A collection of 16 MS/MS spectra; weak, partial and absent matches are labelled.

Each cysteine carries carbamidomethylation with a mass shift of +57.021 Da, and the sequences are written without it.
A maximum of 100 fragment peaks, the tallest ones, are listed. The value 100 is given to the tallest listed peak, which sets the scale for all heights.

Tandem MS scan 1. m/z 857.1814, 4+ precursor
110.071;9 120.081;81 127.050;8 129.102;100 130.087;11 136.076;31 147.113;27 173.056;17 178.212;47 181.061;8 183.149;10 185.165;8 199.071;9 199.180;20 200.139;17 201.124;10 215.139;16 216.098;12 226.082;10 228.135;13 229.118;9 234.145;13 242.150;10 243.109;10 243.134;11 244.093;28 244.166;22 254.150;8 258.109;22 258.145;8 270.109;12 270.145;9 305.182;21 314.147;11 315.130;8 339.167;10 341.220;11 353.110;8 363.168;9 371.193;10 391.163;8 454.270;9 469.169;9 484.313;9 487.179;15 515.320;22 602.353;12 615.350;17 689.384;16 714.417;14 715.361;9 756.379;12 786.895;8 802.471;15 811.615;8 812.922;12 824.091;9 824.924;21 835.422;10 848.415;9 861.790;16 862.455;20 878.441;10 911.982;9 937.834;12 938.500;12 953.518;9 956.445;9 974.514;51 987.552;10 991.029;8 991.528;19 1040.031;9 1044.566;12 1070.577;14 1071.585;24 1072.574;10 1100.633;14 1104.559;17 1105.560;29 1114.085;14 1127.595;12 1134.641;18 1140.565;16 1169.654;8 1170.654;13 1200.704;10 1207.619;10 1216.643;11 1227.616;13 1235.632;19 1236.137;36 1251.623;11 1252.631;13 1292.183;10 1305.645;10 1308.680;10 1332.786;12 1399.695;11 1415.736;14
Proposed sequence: unknown

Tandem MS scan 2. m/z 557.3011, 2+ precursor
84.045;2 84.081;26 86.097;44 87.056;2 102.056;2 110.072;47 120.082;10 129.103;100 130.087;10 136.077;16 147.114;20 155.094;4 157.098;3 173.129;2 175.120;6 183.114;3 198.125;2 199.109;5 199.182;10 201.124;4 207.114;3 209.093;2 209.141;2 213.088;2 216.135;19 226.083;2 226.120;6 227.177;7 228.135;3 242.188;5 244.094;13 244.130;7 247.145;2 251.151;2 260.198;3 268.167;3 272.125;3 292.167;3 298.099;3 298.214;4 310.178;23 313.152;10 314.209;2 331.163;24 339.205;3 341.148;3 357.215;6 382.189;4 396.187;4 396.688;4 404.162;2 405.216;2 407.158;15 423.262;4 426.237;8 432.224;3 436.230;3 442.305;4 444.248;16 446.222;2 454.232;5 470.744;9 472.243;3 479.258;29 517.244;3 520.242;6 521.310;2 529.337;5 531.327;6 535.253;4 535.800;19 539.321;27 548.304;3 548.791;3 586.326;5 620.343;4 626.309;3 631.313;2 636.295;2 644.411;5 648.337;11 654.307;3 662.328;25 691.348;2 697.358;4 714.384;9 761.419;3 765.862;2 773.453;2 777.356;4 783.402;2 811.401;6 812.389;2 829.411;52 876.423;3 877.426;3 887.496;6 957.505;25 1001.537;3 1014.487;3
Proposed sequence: (+42.01)-IKDQYIYK at M+1
Match probability: 0.90
PTMs: acetylation on the N-terminus
Calculated mass: 1111.5914 Da
Matched intensity: 48%
Peaks accounted for: y1-18 129.103 | y6 829.411 | imm(L/I) 86.097 | y7(2+) 479.258 | imm(K-17) 84.081 | y7 957.505 | y2 310.178 | y1 147.114 | imm(Y) 136.077 | int DQY 407.158 | y1-17 130.087 | y7-17(2+) 470.744 | y5 714.384 | int DQYI 520.242 | y6-18 811.401 | y4 586.326 | y5-17 697.358 | y3 423.262 | int KDQY 535.253 | y2-18 292.167 | imm(Q-17) 84.045 | y6-17 812.389 | int QYI 405.216

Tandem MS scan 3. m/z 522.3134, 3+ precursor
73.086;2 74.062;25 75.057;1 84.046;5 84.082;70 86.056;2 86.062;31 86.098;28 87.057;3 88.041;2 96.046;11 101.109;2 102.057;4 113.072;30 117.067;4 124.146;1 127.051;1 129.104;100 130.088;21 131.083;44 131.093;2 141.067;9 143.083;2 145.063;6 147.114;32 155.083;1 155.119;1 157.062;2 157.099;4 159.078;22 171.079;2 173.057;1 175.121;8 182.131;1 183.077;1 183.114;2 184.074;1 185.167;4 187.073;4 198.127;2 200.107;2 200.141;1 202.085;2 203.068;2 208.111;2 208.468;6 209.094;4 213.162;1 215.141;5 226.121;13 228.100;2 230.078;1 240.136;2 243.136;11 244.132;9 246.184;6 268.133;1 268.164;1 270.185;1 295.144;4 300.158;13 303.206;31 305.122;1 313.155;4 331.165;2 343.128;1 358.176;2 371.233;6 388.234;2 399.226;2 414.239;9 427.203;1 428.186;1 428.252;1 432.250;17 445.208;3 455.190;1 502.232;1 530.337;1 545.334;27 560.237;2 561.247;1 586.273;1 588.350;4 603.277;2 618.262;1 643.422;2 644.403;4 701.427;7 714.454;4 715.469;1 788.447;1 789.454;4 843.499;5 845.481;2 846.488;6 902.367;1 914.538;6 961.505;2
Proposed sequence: no confident match

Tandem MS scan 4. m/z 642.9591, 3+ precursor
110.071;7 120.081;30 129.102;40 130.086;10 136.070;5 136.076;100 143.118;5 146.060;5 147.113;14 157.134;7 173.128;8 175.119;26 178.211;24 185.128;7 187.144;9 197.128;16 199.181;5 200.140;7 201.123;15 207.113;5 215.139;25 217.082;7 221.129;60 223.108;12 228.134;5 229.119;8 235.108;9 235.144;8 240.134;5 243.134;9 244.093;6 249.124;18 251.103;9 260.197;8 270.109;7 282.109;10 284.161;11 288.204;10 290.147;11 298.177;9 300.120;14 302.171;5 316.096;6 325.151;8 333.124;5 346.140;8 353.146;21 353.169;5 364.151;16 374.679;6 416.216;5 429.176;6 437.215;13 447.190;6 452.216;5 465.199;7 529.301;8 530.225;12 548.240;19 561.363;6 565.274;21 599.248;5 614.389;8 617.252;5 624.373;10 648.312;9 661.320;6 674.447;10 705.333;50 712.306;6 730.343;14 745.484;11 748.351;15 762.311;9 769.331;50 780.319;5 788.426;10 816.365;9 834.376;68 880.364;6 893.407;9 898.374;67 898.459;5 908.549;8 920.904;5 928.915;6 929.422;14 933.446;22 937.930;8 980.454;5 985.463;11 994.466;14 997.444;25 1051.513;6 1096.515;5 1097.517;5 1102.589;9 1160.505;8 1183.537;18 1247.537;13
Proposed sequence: TFDTTISYVEGM(+15.99)QFDR at M+1
Match probability: 0.99
PTMs: oxidation on M12
Calculated mass: 1924.8513 Da
Matched intensity: 55%
Peaks accounted for: imm(Y) 136.076 | y7-64 834.376 | y7 898.374 | a2 221.129 | y6 769.331 | y6-64 705.333 | imm(F) 120.081 | y1 175.119 | y8 997.444 | y8-64 933.446 | y4 565.274 | b5-18 548.240 | y10-64 1183.537 | b2 249.124 | b3 364.151 | b7-18 748.351 | b8 929.422 | y3 437.215 | y10 1247.537 | y2 290.147 | int TIS-18 284.161 | y5-64 648.312 | b3-18 346.140 | y9 1160.505 | b4 465.199 | y7-18 880.364 | b6-18 661.320 | y5 712.306 | b4-18 447.190 | y9-64+i 1097.517 | int TIS 302.171 | y9-64 1096.515 | int GM(+15.99)Q 333.124

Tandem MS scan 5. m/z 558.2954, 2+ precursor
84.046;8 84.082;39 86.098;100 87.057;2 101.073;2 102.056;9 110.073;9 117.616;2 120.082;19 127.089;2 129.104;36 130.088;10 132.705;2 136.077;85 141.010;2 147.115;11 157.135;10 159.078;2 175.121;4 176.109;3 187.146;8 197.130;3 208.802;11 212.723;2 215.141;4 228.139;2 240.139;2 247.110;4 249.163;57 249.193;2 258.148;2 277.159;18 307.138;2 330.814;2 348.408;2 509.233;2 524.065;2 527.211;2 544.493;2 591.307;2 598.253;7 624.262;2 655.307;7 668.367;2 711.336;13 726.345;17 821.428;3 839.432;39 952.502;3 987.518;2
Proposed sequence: IYTFN(+0.98)SNKK
Match probability: 0.60
Other contenders: IYTFNSN(+0.98)KK, 0.30
Peaks accounted for, assuming the first: imm(L/I) 86.098 | imm(Y) 136.077 | a2 249.163 | imm(K-17) 84.082 | y7 839.432 | y1-18 129.104 | imm(F) 120.082 | b2 277.159 | y1 147.115 | y1-17 130.088 | y7-18 821.428 | y5 591.307 | imm(N) 87.057 | int YTFN(+0.98) 527.211

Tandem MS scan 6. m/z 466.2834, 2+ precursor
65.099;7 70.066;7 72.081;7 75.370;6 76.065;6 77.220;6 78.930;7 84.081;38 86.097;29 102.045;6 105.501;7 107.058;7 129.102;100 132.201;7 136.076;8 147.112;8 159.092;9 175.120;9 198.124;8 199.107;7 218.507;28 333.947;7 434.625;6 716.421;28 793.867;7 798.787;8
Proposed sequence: unidentified

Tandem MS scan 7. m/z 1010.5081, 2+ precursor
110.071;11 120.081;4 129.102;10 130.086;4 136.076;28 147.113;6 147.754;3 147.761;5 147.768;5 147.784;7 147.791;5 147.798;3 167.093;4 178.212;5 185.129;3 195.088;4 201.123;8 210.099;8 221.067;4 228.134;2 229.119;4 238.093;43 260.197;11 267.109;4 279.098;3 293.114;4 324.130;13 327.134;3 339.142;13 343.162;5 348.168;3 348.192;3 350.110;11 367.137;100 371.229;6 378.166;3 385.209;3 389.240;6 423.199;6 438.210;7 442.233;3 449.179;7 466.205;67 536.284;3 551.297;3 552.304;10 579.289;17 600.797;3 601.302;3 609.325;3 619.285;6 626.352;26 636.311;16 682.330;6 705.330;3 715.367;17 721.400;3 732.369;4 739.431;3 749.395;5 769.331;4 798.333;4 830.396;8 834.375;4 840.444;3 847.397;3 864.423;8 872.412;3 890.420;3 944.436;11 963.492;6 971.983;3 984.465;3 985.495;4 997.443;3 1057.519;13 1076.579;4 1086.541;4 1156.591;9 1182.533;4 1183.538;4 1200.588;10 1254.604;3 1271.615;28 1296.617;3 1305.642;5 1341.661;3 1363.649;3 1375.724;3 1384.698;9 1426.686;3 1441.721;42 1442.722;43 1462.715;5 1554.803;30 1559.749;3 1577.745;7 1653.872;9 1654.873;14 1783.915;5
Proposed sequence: (+42.01)-GHEVLGIDVLNDYYELK at M+1
Match probability: 0.99
PTMs: acetylation on the N-terminus
Calculated mass: 2017.9997 Da
Matched intensity: 38%
Peaks accounted for: y12+i 1442.722 | y12 1441.721 | y13 1554.803 | imm(Y) 136.076 | y10 1271.615 | y5 715.367 | y10(2+) 636.311 | y14+i 1654.873 | y8 1057.519 | y7 944.436 | y2 260.197 | imm(H) 110.071 | y4 552.304 | y1-18 129.102 | y14 1653.872 | y11 1384.698 | y9 1156.591 | y6 830.396 | y1 147.113 | y3 389.240 | y3-18 371.229 | int LND 343.162 | y1-17 130.086 | int GIDV 385.209 | int DVLN 442.233

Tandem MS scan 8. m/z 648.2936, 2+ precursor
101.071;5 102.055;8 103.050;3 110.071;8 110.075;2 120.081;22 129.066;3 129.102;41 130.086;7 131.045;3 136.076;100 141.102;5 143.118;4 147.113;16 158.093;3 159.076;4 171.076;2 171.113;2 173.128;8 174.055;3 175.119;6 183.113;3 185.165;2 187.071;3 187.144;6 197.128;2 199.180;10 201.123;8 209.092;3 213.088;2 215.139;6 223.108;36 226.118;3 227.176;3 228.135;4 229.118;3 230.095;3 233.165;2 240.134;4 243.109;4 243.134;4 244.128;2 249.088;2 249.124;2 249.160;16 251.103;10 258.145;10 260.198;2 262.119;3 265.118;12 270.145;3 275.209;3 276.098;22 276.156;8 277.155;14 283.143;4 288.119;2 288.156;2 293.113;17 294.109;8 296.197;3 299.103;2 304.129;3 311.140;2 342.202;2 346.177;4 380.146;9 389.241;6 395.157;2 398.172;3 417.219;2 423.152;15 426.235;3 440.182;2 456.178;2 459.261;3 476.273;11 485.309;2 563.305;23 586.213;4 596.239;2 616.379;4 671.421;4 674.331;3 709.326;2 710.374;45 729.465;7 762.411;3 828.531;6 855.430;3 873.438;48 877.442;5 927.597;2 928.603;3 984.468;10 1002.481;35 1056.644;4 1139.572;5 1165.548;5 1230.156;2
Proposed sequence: (+42.01)-SYEYFSSLEK at M+1
Match probability: 0.90
PTMs: acetylation on the N-terminus
Calculated mass: 1293.5765 Da
Matched intensity: 58%
Peaks accounted for: imm(Y) 136.076 | y7 873.438 | y6 710.374 | y1-18 129.102 | y8 1002.481 | y5 563.305 | imm(F) 120.081 | b2 293.113 | y1 147.113 | a2 265.118 | y4 476.273 | y2-18 258.145 | y8-18 984.468 | a1 102.055 | y2 276.156 | int SL 201.123 | int SL-28 173.128 | y1-17 130.086 | int LE-28 215.139 | y3 389.241 | y9 1165.548 | int YF-28 283.143 | int LE 243.134 | int SL-18 183.113 | int SSL-18 270.145 | y7-18 855.430 | int YFS 398.172 | int EYF 440.182 | int YF 311.140 | int YEY 456.178 | int SSL 288.156

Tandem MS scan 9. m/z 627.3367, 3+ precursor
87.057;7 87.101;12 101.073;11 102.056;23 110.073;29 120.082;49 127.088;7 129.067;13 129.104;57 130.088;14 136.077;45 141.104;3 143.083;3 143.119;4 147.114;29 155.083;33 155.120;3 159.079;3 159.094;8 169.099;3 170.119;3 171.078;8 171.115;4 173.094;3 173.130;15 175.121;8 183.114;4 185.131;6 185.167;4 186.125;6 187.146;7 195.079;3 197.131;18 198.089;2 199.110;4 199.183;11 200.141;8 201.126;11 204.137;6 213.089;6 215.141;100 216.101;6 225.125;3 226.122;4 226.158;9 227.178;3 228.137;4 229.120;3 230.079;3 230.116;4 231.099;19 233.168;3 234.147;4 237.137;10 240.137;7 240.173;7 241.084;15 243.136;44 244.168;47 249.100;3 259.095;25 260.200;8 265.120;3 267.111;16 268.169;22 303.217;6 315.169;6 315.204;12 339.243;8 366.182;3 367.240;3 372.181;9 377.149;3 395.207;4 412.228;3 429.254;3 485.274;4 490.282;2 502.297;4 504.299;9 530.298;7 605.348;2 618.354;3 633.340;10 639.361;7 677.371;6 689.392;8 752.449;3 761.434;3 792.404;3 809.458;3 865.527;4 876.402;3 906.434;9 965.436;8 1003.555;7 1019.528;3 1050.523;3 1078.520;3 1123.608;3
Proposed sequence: none found

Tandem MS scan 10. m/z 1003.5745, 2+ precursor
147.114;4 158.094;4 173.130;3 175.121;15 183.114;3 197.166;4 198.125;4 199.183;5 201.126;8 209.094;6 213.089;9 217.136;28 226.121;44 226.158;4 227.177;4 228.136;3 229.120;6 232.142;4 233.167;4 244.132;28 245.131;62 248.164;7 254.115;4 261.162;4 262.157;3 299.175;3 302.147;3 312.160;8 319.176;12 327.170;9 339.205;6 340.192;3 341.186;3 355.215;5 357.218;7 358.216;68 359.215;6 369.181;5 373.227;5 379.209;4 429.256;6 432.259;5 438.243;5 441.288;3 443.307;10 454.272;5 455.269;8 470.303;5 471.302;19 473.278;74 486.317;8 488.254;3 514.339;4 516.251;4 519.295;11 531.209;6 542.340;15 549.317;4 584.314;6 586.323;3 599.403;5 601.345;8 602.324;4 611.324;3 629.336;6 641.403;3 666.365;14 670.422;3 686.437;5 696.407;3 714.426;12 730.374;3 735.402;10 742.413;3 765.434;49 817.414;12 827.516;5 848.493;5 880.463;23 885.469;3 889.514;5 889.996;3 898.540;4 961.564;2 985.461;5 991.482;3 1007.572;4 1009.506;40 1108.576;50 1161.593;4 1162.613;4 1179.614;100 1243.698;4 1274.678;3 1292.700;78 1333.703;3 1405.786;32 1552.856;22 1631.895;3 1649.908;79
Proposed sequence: unknown

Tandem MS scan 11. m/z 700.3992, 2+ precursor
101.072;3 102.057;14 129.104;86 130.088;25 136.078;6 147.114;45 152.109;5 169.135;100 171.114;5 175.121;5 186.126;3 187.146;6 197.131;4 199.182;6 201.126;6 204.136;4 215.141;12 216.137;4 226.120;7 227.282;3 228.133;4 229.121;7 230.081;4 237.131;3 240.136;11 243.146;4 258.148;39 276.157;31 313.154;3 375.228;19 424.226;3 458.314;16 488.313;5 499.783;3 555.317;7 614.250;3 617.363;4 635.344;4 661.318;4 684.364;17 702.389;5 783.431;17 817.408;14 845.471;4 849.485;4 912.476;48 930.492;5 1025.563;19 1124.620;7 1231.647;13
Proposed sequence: unidentified

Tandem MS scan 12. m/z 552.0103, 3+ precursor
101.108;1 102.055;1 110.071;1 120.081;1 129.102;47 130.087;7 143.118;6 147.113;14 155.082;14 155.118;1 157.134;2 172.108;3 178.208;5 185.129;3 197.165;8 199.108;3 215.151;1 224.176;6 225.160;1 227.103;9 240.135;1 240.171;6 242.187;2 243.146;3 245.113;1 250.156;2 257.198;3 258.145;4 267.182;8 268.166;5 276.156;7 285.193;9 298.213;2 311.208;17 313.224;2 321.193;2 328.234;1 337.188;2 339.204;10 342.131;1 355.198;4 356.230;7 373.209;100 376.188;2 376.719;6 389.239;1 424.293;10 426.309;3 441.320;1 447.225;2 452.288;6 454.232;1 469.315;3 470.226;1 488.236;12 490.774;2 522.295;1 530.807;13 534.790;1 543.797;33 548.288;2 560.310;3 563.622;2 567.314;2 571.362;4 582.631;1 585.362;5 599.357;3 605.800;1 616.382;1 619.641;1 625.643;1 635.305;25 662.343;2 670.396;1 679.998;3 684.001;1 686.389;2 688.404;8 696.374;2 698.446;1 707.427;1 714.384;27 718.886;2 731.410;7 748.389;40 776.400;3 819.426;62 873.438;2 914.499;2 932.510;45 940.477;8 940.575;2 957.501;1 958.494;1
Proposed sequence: no peptide assigned

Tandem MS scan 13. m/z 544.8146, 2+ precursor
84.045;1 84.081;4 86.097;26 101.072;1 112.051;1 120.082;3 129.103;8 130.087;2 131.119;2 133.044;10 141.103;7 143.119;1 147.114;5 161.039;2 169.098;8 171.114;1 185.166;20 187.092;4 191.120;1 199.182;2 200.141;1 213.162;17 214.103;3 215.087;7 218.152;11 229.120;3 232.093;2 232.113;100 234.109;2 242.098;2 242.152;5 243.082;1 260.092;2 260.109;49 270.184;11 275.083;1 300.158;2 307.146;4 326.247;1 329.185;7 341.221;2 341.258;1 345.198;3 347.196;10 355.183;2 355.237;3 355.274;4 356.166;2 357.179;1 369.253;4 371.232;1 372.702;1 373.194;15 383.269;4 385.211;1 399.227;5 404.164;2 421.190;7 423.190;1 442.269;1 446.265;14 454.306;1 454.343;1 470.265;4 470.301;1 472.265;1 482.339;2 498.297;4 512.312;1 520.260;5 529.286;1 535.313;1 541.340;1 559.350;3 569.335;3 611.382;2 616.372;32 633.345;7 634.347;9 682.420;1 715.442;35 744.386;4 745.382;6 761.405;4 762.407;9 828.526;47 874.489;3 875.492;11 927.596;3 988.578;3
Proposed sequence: CVIVGIVEAK at M+1
Match probability: 0.99
PTMs: only the fixed ones
Calculated mass: 1086.6107 Da
Matched intensity: 73%
Peaks accounted for: a2 232.113 | b2 260.109 | y8 828.526 | y7 715.442 | y6 616.372 | imm(L/I) 86.097 | int VI-28 185.166 | int VI 213.162 | b3 373.194 | y4 446.265 | y2 218.152 | int IVG 270.184 | a1 133.044 | y3 347.196 | y1-18 129.103 | y3-18 329.185 | int GIVE 399.227 | y1 147.114 | int IVGI 383.269 | imm(K-17) 84.081 | int VIVG 369.253 | y5 559.350 | a3 345.198 | int VE 229.120 | y9 927.596 | int VEA 300.158 | y1-17 130.087 | b2-18 242.098 | b3-18 355.183 | y2-18 200.141 | int GI 171.114 | b5 529.286 | prec-18(2+) 535.313 | imm(E-18) 84.045 | y5-18 541.340 | b4 472.265 | int GI-28 143.119

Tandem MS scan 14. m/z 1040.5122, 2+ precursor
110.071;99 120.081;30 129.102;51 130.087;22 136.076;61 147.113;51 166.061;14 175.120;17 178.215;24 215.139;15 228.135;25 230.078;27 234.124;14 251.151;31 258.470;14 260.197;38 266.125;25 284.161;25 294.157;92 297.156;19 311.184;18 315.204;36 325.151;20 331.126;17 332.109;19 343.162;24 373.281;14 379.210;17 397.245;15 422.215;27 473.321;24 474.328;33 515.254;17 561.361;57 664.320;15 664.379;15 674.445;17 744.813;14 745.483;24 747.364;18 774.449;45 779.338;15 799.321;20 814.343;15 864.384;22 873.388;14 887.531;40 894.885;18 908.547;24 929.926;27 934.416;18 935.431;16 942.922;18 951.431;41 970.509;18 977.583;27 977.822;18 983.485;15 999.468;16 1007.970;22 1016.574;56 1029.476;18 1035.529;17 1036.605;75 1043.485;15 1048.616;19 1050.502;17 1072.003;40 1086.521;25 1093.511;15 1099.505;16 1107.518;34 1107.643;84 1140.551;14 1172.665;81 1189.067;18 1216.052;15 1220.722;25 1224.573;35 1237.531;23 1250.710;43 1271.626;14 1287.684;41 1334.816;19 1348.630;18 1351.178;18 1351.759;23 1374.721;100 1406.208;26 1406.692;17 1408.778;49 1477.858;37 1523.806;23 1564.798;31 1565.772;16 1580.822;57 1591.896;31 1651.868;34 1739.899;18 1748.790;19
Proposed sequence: (+42.01)-NNHN(+0.98)GS(+79.97)LLAGAYAISTLIK
Match probability: 0.70
Other contenders: (+42.01)-NN(+0.98)HNGS(+79.97)LLAGAYAISTLIK, 0.20; (+42.01)-N(+0.98)NHNGS(+79.97)LLAGAYAISTLIK, 0.05
Peaks accounted for, assuming the first: imm(H) 110.071 | y11 1107.643 | y10 1036.605 | imm(Y) 136.076 | y5 561.361 | y1 147.113 | y1-18 129.102 | y2 260.197 | y4 474.328 | y12 1220.722 | y7 745.483 | y8 908.547 | y1-17 130.087 | y6 674.445 | y3 373.281

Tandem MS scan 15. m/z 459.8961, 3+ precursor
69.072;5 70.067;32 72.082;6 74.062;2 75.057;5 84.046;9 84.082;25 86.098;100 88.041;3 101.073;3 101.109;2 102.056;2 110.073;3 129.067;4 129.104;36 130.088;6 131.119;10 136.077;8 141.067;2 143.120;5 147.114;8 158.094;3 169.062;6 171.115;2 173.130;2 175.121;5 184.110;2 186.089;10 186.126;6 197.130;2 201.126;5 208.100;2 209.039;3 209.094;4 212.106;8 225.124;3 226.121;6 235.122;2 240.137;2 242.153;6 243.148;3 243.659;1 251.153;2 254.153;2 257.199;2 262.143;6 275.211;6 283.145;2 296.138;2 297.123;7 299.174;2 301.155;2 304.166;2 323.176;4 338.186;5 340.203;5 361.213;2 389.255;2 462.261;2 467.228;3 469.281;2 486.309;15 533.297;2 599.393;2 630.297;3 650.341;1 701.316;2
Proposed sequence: (+42.01)-KT(+79.97)FIS(+79.97)IPNKK
Match probability: 0.99
PTMs: acetylation on the N-terminus, phosphorylation on T2 and phosphorylation on S5
Calculated mass: 1376.6506 Da
Precursor error: +11.5 ppm
Matched intensity: 60%
Peaks accounted for: imm(L/I) 86.098 | y1-18 129.104 | imm(P) 70.067 | imm(K-17) 84.082 | y4 486.309 | y1 147.114 | int PN 212.106 | y1-17 130.088 | y2 275.211 | a1 143.120 | int PNK 340.203 | int NK 243.148 | y3 389.255 | y4-17 469.281 | y1(2+) 74.062 | b2-98 254.153 | b1 171.115 | y5 599.393 | int PN-28 184.110 | imm(K) 101.109 | y2-18 257.199 | y4(2+) 243.659

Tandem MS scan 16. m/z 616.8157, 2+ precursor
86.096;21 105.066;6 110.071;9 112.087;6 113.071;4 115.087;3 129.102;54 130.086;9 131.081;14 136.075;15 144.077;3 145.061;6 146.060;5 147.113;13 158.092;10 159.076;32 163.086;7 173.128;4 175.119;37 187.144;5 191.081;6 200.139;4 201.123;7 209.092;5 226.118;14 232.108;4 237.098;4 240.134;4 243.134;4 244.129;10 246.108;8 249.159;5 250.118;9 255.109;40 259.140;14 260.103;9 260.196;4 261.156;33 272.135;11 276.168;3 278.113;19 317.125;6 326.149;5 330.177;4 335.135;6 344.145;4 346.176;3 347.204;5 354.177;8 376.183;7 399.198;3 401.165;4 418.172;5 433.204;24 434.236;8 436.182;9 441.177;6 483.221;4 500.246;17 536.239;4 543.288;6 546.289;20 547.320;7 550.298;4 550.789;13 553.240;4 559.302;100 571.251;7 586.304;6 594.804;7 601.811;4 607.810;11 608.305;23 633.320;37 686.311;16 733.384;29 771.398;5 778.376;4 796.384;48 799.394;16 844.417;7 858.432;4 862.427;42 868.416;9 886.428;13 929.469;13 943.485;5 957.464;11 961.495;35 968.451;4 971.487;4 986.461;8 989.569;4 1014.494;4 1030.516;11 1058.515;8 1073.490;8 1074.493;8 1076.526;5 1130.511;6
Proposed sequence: no confident match

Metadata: Source organism: Borreliella burgdorferi. Cultured spirochetes; membrane proteins enriched by surface biotinylation, total proteome fractionated by high pH reversed-phase chromatography; tryptic digests analysed by LC-MS/MS (Q Exactive and other instruments).